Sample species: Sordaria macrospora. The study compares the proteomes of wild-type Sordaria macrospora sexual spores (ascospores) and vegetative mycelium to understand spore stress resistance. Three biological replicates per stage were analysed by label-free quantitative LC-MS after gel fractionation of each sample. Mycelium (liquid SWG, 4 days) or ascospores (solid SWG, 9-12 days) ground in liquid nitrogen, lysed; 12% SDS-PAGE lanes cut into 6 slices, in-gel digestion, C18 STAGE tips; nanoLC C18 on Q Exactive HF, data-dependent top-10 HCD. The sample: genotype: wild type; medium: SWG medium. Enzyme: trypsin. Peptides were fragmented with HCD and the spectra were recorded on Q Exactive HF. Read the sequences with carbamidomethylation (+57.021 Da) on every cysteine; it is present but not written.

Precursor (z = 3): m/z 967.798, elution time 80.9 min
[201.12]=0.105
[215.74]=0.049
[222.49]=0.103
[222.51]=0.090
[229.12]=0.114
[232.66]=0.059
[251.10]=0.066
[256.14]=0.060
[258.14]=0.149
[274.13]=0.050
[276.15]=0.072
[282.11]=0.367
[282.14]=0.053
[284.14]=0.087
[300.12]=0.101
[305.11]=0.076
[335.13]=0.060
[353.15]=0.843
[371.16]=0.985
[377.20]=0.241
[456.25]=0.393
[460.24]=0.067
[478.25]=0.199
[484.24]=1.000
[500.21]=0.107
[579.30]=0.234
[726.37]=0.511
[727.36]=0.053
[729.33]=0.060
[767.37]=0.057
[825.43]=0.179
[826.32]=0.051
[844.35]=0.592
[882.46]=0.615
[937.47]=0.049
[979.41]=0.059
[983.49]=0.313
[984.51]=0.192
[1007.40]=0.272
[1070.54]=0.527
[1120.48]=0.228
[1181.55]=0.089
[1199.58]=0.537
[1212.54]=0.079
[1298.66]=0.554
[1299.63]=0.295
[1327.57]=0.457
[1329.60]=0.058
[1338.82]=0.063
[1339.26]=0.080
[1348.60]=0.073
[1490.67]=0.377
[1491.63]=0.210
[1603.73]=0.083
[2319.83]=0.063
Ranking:
- DPSAIPWSETGADYIVESTGVFTTTEK (almost certain)
PTMs: none | Formula: C129H193N29O47 | Cleavages seen: 18 of 26 | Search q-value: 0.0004 | Source protein: Glyceraldehyde-3-phosphate dehydrogenase (GPD, Q8WZN0) | Location: 80-106
Annotation:
- 201.12: VE-CO internal
- 229.12: VE internal
- 256.14: PW-CO internal
- 258.14: y(2)-H2O
- 276.15: y(2)
- 282.11: b(3)-H2O
- 284.14: PW internal
- 300.12: b(3)
- 353.15: b(4)-H2O
- 371.16: b(4)
- 377.20: y(3)
- 460.24: y(4)-H2O
- 478.25: y(4)
- 484.24: b(5)
- 500.21: PWSE internal
- 579.30: y(5)
- 726.37: y(6)
- 767.37: b(7)
- 825.43: y(7)
- 882.46: y(8)
- 983.49: y(9)
- 1070.54: y(10)
- 1181.55: y(11)-H2O
- 1199.58: y(11)
- 1212.54: b(12)
- 1298.66: y(12)
- 1327.57: b(13)
- 1490.67: b(14)
- 1603.73: b(15)